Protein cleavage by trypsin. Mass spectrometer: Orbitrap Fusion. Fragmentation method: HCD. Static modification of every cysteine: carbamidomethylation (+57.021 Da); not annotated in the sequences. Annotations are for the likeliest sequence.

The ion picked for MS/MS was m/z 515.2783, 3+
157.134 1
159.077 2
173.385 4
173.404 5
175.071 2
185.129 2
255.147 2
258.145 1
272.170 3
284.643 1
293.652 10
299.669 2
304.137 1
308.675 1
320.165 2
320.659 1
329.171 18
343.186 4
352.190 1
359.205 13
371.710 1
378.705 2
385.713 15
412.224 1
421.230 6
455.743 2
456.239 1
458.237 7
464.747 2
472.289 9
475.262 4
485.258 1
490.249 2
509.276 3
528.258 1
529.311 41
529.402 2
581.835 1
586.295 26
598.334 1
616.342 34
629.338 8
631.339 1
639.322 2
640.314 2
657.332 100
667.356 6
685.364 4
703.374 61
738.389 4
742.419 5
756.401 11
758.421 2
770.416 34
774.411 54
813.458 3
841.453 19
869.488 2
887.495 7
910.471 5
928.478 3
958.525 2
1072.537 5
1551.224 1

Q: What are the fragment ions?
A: 157.134 AL-CO internal, 159.077 AS internal, 175.071 SS internal, 185.129 AL internal, 255.147 y2-NH3, 258.145 SGL internal, 272.170 y2, 284.643 b5-H2O^2, 293.652 b5^2, 299.669 y6-H2O^2, 308.675 y6^2, 320.165 b6-H2O^2, 320.659 b6-NH3^2, 329.171 b6^2, 343.186 y7-H2O^2, 352.190 y7^2, 359.205 y3, 378.705 y8-H2O^2, 385.713 b7^2, 412.224 b8-H2O^2, 421.230 b8^2, 455.743 b9-H2O^2, 458.237 b4, 464.747 b9^2, 472.289 y4, 509.276 p-H2O^3, 528.258 b11-NH3^2, 529.311 y5, 586.295 b5, 598.334 y6-H2O, 616.342 y6, 629.338 a6, 639.322 b6-H2O, 657.332 b6, 685.364 b14^2, 703.374 y7, 742.419 a7, 756.401 y8-H2O, 770.416 b7, 774.411 y8, 813.458 a8, 841.453 b8, 869.488 y9-H2O, 887.495 y9, 910.471 b9-H2O, 928.478 b9, 958.525 y10, 1072.537 b11

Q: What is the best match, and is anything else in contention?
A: RATEQALASSGLSPR
Assignment confidence: 99%

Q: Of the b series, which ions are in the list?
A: b4, b5, b6, b7, b8, b9, b11 and b14.

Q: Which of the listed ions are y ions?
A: y2, y3, y4, y5, y6, y7, y8, y9 and y10.

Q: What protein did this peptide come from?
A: HTH-type transcriptional activator CmpR (cmpR1, A0A0D8FX75), residues 213 to 227.

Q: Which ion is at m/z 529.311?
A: The signal at m/z 529.311 corresponds to y5, namely the last 5 residues (GLSPR), charge 1+.